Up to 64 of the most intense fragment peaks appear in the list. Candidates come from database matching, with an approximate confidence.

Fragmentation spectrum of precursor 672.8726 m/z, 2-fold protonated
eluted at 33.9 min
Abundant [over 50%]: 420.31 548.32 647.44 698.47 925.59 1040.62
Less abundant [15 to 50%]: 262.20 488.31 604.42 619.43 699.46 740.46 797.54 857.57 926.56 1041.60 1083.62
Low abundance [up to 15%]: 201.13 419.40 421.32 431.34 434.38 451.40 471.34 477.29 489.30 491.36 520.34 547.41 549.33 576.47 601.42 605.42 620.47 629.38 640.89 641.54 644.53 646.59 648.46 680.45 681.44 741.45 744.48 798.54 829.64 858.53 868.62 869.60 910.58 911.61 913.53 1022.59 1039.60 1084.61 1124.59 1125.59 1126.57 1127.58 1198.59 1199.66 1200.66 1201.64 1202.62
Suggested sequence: [iTRAQ8plex]-DGAVPLPESR - 99%
Formula: C51[13C]7H97N16[15N]O19
Monoisotopic mass: 1343.7352 Da
Error: -3.4 ppm
Share of listed intensity explained: 68%
Backbone bonds with an ion: 7 of 9
Residues the ladder does not order: P7-E8, S9-R10
What each peak is: 262.20 [y2]; 488.31 [y4]; 601.42 [y5]; 698.47 [y6]; 797.54 [y7]; 868.62 [y8]; 925.59 [y9]; 420.31 [b1]; 477.29 [b2]; 548.32 [b3]; 647.44 [b4]; 744.48 [b5]; 857.57 [b6]; 1083.62 [b8]; 471.34 [y4-NH3]; 680.45 [y6-H2O]; 681.44 [y6-NH3]; 629.38 [b4-H2O]; 520.34 [a3]; 619.43 [a4]; 829.64 [a6]; 421.32 [b1 M+1]; 489.30 [y4 M+1]; 549.33 [b3 M+1]; 648.46 [b4 M+1]; 699.46 [y6 M+1]; 798.54 [y7 M+1]; 858.53 [b6 M+1]; 869.60 [y8 M+1]; 926.56 [y9 M+1]; 1084.61 [b8 M+1]

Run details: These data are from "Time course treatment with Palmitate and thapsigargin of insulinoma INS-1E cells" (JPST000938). The biological material was derived from Rattus rattus. The sample: material: INS-1E insulinoma cells; strain: INS-1E. Peptides were produced with trypsin as the protease. Recorded with CID fragmentation (instrument: LTQ Orbitrap Velos). Fragment masses are of low resolution, good to about 0.5 m/z.